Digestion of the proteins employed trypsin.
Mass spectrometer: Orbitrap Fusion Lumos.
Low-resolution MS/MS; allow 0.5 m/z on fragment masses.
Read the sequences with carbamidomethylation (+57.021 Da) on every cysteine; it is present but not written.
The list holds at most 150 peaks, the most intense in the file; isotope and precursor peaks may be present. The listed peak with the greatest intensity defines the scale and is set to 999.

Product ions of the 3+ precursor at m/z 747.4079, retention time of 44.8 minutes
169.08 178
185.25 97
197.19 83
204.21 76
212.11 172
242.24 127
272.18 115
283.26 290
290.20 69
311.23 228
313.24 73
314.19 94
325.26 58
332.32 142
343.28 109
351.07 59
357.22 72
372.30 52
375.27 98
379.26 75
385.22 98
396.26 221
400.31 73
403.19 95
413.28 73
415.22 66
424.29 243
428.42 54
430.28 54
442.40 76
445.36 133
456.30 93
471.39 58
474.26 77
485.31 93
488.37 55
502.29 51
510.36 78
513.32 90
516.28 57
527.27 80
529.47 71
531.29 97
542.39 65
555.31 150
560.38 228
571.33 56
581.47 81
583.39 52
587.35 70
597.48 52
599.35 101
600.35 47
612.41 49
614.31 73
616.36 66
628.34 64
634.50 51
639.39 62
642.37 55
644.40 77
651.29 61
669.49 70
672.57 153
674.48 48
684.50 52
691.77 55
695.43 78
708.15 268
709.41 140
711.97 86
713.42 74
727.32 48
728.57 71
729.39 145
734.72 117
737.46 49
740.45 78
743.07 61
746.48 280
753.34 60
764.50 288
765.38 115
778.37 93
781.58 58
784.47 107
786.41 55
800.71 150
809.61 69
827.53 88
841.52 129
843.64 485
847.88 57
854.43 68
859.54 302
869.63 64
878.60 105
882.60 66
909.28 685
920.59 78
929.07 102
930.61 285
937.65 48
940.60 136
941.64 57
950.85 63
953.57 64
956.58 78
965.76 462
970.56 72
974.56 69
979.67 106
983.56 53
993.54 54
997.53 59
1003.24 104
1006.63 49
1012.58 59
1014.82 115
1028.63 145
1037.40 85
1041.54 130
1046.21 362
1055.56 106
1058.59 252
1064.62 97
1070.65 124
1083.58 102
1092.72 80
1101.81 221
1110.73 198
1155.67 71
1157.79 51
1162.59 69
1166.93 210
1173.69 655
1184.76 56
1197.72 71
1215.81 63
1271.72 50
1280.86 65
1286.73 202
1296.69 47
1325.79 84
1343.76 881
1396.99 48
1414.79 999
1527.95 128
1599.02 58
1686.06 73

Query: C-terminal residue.
That is lysine (K).

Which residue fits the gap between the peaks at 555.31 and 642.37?
Measured gap 87.06 versus residue mass 87.03: a match to serine (S).

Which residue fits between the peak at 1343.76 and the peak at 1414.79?
It works out to 71.03, which fits alanine (A) (residue mass 71.04).

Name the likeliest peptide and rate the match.
GGPVLMSAIAGIDQALWDIKGK, 99%

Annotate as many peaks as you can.
1414.79	y13
1343.76	y12
909.28	y17^2+
1173.69	y10
843.64	y16^2+
965.76	y18^2+
859.54	y7
764.50	y14^2+
930.61	y8
708.15	y13^2+
1058.59	y9
424.29	b5
560.38	y5
311.23	b4
396.26	a5
1286.73	y11
212.11	b3
672.57	y12^2+
555.31	b6
729.39	y6-NH3
332.32	y3
445.36	y4
1527.95	y14
314.19	y3-H2O
1325.79	y12-H2O
695.43	b8-H2O
204.21	y2
713.42	b8
1686.06	y16
1155.67	y10-H2O
587.35	y10^2+
542.39	y5-H2O
1599.02	y15
642.37	b7

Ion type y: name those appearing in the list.
y2, y3, y4, y5, y7, y8, y9, y10, y11, y12, y13, y14, y15, y16, y17 and y18.

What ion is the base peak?
m/z 1414.79 is due to y13, that is, the last 13 residues (AGIDQALWDIKGK), charge 1+.

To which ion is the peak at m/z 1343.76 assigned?
m/z 1343.76 is labelled y12, which refers to the last 12 residues (GIDQALWDIKGK), charge 1+.